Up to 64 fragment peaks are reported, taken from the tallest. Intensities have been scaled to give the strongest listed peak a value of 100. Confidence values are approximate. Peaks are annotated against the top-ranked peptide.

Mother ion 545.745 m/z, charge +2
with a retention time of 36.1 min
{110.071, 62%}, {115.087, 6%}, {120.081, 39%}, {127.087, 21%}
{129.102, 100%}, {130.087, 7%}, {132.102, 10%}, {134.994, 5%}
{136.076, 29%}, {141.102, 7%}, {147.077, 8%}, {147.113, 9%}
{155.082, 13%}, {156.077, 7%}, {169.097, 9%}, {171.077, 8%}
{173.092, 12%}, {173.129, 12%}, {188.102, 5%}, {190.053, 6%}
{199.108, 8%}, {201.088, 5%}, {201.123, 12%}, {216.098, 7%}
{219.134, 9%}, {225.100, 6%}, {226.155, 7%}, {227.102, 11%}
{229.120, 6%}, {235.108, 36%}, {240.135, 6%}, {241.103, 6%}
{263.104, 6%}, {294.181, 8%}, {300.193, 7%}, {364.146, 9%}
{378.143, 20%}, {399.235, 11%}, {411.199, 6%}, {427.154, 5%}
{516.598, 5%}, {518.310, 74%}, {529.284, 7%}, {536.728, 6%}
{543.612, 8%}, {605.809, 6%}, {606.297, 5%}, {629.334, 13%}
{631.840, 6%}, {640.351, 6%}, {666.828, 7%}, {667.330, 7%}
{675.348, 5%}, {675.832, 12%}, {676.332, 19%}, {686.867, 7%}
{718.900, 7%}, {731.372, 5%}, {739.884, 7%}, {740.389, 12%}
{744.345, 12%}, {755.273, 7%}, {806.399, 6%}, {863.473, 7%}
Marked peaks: y1 at 132.102, y2 at 219.134, y7 at 744.345, b2 at 216.098, y2-H2O at 201.123, y3-H2O at 300.193, b7-H2O at 755.273, b7-H2O++ at 378.143, a2 at 188.102, Imm-H at 110.071
Best hit: QSMDSSHVSL
Probability correct: 99%
Modified residues: none
Molecular formula: C43H71N13O18S
Theoretical neutral mass: 1089.4761 Da
Bonds covered: 4 of 9
Measured neutral mass: 1089.475 Da

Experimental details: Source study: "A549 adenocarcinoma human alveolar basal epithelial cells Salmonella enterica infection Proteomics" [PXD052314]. Species in the dataset: Escherichia coli and Homo sapiens. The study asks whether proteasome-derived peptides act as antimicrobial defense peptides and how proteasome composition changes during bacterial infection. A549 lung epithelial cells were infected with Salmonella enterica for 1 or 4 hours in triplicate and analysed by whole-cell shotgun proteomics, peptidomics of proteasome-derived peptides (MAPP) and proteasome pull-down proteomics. Sample conditions: strain: A549; material: cells. Digestion protocol: none (no protease). MS instrument: Orbitrap Exploris 480 | fragmentation: HCD.